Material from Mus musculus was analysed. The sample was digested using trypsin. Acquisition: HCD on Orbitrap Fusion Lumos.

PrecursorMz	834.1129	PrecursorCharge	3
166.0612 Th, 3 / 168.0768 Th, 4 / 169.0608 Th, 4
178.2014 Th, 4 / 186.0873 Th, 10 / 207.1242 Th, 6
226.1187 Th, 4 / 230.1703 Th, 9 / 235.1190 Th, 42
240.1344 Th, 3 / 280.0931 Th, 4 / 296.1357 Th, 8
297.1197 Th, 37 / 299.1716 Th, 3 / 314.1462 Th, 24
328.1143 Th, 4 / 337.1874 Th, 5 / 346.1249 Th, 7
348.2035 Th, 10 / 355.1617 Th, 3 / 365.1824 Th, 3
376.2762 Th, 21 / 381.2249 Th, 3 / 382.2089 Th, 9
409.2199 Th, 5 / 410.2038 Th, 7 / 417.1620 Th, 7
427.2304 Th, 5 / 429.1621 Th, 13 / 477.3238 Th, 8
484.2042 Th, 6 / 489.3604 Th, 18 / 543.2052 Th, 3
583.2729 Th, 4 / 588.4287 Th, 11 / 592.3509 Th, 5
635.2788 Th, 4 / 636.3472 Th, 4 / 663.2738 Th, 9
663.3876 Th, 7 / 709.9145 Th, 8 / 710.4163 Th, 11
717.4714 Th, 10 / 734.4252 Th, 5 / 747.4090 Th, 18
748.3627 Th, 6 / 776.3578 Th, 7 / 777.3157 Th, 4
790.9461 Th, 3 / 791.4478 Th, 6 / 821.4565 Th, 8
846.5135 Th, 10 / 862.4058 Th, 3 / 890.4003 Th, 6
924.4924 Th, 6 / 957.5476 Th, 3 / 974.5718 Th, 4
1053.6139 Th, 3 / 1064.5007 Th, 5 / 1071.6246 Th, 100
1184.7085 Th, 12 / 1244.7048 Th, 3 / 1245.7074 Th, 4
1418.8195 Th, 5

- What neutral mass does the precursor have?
  Neutral mass: 2499.317 Da; formula: (m/z − 1.00728) × 3.

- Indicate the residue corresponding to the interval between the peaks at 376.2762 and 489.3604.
  The residue mass of leucine or isoleucine (L/I) is 113.0841, which matches the gap of 113.0842.

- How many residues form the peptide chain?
  Length: 20 residues.

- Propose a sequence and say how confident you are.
  QGQIINPSEDPHLPQEEVLK(+229.16) [0.99]

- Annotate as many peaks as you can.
  y1 = 376.28; y2 = 489.36; y3 = 588.43; y4 = 717.47; y5 = 846.51; y6 = 974.57; y7 = 1071.62; y8 = 1184.71; y10 = 1418.82; y10²⁺ = 709.91; b2 = 186.09; b3 = 314.15; b4 = 427.23; y6-NH3 = 957.55; y7-H2O = 1053.61; b2-H2O = 168.08; b2-NH3 = 169.06; b3-H2O = 296.14; b3-NH3 = 297.12; b4-H2O = 409.22; b4-NH3 = 410.20; b6-H2O = 636.35; b10-H2O = 1064.50; PH-CO internal = 207.12; PQ internal = 226.12; PH internal = 235.12; GQI internal = 299.17; PHL internal = 348.20; PQE internal = 355.16; PSED internal = 429.16; PQEE internal = 484.20; PQEEV internal = 583.27; PSEDPH internal = 663.27; intact tag = 230.17; y10²⁺ isotope = 710.42

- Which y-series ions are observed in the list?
  y1, y2, y3, y4, y5, y6, y7, y8 and y10.

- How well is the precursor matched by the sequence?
  Against the calculated m/z of 834.1130, the error is -0.1 ppm.

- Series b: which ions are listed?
  b2, b3 and b4.